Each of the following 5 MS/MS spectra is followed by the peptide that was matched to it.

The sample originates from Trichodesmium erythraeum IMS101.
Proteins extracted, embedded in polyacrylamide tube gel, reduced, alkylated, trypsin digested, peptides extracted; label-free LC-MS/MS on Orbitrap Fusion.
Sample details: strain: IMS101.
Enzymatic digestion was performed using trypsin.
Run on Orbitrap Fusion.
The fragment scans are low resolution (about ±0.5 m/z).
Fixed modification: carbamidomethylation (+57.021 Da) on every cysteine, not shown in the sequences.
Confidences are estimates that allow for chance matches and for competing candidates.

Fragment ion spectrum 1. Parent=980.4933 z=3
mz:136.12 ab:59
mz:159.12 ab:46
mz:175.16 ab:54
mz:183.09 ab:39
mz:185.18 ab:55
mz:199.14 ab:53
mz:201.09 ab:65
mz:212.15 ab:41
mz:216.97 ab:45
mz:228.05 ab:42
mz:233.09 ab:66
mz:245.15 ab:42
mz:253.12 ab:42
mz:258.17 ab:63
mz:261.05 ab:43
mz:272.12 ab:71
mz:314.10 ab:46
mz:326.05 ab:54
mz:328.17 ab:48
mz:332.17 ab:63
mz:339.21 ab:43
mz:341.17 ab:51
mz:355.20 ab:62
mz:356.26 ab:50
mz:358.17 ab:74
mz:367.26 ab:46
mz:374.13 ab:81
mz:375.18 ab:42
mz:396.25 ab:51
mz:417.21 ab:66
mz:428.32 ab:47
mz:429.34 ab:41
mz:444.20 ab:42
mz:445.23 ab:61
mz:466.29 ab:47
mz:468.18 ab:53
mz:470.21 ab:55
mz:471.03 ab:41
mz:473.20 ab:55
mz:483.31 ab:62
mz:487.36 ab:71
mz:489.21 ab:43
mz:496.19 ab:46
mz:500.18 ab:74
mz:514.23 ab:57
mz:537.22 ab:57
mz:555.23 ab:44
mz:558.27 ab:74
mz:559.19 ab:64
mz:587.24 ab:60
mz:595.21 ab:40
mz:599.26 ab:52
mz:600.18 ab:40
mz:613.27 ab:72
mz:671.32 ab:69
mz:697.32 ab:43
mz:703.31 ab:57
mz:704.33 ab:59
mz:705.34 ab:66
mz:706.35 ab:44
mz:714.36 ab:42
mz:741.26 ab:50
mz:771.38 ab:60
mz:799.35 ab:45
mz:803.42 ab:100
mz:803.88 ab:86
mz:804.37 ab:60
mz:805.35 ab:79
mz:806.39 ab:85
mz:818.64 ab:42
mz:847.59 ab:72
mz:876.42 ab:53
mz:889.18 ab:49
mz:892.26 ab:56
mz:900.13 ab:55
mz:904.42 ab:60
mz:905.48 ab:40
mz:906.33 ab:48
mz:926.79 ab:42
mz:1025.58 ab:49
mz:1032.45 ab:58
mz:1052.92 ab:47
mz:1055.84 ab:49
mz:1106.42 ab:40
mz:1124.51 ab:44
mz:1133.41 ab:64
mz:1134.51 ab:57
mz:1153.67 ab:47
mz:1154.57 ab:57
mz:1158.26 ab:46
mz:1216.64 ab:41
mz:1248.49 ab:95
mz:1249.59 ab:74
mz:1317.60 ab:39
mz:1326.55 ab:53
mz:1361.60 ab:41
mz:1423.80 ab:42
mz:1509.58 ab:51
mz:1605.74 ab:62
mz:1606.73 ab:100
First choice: MEAPLYLALSASSPFLDTQVTGFHSTR
Confidence: 99%
Next best: none in contention
Bond coverage: 13 of 26
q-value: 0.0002
Protein's organism: Trichodesmium erythraeum
Explained peaks:
803.42  y14^2
1248.49  y11
805.35  y7
500.18  y4
1249.59  y11 M+1
705.34  b6
233.09  a2
1133.41  y10
332.17  b3
1605.74  y14
904.42  y8
704.33  y6
136.12  Y immonium
1032.45  y9
1134.51  y10 M+1
175.16  y1
261.05  b2
1361.60  y12
905.48  y8 M+1

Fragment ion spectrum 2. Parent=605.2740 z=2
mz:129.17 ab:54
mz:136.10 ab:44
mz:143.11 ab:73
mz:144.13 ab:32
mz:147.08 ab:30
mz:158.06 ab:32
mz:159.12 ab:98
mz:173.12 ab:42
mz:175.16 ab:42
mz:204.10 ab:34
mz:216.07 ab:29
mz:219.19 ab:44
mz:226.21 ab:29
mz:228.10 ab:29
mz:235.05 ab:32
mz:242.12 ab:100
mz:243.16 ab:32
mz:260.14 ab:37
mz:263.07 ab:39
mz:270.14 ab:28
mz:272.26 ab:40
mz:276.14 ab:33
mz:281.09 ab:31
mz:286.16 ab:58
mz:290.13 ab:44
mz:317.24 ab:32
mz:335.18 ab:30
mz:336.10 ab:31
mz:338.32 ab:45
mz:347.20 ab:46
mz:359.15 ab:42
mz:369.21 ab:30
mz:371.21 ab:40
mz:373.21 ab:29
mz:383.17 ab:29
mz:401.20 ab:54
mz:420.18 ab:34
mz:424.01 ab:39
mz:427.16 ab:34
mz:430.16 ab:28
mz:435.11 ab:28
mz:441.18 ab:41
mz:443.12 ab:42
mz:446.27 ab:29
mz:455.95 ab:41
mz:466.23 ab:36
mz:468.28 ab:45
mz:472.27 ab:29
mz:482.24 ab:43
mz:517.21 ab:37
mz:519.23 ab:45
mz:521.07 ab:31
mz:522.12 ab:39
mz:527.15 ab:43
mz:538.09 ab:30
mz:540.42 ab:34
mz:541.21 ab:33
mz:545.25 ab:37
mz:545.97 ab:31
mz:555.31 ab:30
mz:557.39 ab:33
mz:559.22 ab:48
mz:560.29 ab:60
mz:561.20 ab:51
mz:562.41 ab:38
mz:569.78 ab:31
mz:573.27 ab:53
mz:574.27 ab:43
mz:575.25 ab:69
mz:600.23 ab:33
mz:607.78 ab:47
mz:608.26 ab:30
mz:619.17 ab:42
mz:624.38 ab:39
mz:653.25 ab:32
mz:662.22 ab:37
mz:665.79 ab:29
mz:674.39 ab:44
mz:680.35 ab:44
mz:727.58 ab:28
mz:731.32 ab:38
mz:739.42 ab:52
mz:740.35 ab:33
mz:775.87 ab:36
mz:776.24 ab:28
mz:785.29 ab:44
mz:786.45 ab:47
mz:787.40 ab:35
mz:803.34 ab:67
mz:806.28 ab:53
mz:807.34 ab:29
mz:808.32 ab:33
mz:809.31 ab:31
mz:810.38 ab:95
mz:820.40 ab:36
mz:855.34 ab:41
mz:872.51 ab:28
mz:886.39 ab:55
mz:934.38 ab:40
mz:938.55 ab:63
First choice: AGM(+15.99)FDISHMGK
Confidence: 90%
Next best: none in contention
Bond coverage: 8 of 10
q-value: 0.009
Protein's organism: Trichodesmium erythraeum
Explained peaks:
129.17  b2 or y1-H2O
559.22  y5
934.38  y8
787.40  y7
204.10  y2
276.14  b3
147.08  y1
335.18  y3
538.09  b5
472.27  y4

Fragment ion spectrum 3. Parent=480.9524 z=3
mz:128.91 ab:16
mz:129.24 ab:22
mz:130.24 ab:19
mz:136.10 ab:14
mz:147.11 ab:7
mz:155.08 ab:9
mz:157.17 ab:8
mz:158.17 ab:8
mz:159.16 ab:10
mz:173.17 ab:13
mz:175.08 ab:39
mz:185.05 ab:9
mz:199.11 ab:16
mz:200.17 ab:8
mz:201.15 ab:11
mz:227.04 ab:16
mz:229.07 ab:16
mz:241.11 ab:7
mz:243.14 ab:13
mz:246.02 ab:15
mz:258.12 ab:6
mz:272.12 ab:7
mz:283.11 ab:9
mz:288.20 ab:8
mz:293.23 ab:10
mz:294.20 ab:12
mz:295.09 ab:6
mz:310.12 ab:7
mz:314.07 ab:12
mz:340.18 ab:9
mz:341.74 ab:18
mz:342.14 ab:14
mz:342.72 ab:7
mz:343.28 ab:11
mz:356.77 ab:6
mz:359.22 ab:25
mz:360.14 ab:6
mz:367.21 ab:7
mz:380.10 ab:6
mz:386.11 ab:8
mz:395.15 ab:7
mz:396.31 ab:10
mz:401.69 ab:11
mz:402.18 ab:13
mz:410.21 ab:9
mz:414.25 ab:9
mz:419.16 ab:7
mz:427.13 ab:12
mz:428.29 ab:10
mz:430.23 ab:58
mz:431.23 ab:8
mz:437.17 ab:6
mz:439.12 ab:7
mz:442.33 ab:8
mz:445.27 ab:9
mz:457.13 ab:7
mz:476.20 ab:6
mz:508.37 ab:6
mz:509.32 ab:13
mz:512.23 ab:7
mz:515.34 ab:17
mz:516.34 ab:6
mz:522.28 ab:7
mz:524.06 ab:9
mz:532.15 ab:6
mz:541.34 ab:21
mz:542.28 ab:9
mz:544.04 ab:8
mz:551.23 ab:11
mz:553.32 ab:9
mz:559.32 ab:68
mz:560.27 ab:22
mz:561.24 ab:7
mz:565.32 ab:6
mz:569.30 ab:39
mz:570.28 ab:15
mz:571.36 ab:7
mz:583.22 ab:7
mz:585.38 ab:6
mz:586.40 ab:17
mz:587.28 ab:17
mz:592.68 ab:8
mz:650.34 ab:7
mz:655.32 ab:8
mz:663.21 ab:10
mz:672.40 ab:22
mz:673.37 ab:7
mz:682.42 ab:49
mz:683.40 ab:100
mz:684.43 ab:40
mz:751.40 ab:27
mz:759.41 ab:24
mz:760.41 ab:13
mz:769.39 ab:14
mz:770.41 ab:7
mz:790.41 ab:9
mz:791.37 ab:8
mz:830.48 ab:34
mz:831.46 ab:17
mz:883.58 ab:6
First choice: KLTPEISLEAIAR
Confidence: 99%
Next best: none in contention
Bond coverage: 8 of 12
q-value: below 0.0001
Protein's organism: Trichodesmium erythraeum
Explained peaks:
559.32  y5
430.23  y4
682.42  b6
175.08  y1
569.30  b5
751.40  b7-H2O
359.22  y3
759.41  y7
560.27  y5 M+1
672.40  y6
341.74  b6^2
229.07  y2-NH3
246.02  y2
570.28  b5 M+1
769.39  b7
760.41  y7 M+1
431.23  y4 M+1
655.32  y6-NH3
770.41  b7 M+1
673.37  y6 M+1
360.14  y3 M+1

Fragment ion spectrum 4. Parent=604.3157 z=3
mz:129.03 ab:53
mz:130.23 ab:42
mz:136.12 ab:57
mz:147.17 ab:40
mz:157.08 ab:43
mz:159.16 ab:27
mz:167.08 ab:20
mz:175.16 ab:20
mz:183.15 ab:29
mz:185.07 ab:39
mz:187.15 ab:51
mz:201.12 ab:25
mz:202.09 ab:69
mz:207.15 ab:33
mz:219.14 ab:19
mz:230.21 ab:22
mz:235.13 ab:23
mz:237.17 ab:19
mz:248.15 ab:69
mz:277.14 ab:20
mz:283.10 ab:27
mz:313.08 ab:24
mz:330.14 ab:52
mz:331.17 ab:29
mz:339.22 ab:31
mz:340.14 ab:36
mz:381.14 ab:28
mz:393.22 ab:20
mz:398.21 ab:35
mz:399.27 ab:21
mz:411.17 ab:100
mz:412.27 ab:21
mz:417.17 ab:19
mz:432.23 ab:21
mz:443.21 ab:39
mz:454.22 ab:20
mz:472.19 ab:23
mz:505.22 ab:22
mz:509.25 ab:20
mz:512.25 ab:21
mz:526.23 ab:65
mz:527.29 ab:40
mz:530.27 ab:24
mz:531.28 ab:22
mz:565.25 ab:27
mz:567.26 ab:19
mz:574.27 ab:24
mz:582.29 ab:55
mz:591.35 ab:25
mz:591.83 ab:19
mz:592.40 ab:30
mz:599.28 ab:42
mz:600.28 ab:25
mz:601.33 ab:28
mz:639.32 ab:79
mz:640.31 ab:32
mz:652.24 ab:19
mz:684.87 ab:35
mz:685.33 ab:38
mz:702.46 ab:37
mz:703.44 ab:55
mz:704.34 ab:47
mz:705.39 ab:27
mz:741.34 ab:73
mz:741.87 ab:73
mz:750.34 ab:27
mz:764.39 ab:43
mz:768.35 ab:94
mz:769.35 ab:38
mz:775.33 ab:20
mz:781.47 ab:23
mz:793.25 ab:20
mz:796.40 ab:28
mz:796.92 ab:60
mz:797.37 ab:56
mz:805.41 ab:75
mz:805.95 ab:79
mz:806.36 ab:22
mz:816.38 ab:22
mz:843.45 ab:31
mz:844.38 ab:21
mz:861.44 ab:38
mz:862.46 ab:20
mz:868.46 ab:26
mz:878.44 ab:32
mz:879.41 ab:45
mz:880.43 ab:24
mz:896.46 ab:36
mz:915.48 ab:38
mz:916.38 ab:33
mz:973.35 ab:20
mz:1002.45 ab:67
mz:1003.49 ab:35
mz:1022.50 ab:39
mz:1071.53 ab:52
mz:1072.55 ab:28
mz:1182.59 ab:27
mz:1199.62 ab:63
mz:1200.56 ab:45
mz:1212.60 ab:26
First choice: SNQLRPISFELDYTK
Confidence: 99%
Next best: none in contention
Bond coverage: 12 of 14
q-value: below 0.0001
Protein's organism: Trichodesmium erythraeum
Explained peaks:
411.17  y3
768.35  y6
639.32  y5
805.41  y13^2
741.87  y12^2
202.09  b2
248.15  y2
1002.45  y8
526.23  y4
136.12  Y immonium
330.14  b3
599.28  b5
147.17  y1
443.21  b4
769.35  y6 M+1
685.33  y11^2
915.48  y7
896.46  b8
1003.49  y8 M+1
640.31  y5 M+1
750.34  y6-H2O
1212.60  y10
313.08  b3-NH3
412.27  y3 M+1
393.22  y3-H2O
509.25  y4-NH3

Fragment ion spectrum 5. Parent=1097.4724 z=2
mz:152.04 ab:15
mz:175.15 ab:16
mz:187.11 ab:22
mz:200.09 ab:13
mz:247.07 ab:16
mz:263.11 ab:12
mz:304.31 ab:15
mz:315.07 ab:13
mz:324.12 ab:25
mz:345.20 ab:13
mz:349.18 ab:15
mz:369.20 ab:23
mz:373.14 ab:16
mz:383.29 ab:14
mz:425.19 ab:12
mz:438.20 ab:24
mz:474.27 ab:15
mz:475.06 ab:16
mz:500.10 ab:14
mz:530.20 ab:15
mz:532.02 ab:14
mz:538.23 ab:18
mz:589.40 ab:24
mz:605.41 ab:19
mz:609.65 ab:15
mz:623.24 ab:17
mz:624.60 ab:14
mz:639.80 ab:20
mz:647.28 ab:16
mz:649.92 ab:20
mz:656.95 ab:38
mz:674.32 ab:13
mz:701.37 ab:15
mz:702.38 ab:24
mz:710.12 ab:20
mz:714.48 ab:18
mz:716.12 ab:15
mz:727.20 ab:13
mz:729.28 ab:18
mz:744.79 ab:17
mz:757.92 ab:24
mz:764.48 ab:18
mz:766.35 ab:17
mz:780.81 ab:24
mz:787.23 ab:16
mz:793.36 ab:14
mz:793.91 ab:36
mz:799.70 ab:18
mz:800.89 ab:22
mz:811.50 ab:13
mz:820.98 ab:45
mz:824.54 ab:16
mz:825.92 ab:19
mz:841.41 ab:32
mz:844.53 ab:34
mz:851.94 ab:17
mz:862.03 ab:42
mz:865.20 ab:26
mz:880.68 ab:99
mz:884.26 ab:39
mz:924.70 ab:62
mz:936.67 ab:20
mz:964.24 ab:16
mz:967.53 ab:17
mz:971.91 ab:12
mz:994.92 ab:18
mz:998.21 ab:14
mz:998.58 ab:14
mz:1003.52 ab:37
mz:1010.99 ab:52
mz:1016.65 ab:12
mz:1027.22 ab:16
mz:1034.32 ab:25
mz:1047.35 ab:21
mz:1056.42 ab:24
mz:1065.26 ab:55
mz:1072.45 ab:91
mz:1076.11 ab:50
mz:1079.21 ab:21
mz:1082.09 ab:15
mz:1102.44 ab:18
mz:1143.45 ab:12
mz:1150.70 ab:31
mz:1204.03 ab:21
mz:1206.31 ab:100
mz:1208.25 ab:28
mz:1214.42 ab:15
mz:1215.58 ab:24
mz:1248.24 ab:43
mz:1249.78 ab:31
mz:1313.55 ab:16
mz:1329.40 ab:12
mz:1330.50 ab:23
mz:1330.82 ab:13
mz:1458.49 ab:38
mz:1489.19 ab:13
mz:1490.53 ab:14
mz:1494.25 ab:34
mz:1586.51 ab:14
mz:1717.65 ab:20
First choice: YTTIEEQDASSQAFCSSNR
Confidence: 90%
Next best: none in contention
Bond coverage: 9 of 18
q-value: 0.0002
Protein's organism: Trichodesmium erythraeum
Explained peaks:
793.91  y14^2
841.41  y7
865.20  b7
1056.42  y9
729.28  y13^2
623.24  y5
175.15  y1
247.07  b2-H2O
1214.42  y11
1586.51  y14
1143.45  y10
1329.40  y12